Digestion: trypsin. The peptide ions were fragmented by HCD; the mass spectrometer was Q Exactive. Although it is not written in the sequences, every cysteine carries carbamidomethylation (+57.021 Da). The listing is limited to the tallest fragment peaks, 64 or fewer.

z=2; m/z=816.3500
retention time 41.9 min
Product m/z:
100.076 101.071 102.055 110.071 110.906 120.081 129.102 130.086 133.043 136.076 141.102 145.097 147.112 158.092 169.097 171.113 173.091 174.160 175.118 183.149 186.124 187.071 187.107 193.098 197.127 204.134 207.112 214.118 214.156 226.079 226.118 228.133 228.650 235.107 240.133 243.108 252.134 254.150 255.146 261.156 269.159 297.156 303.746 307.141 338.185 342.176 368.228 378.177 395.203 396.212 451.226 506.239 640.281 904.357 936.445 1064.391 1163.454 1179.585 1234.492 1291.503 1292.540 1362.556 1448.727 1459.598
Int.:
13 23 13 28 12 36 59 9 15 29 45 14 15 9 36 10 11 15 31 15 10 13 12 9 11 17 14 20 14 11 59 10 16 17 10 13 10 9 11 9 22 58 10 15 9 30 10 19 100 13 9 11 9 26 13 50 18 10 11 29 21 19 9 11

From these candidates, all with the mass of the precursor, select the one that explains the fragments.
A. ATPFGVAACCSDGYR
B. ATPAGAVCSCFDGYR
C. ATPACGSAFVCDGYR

B, that is, ATPAGAVCSCFDGYR.

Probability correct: 0.99
Annotation: 175.118 y1; 338.185 y2; 395.203 y3; 904.357 y7; 1064.391 y8; 1163.454 y9; 1234.492 y10; 1291.503 y11; 1362.556 y12; 1459.598 y13; 173.091 b2; 158.092 y1-NH3; 378.177 y3-NH3; 252.134 b3-H2O; 451.226 b6-H2O; 145.097 a2; 226.118 int. PAG; 228.133 int. GAV; 297.156 int. PAGA; 120.081 imm(F); 133.043 imm(C(cam)); 136.076 imm(Y)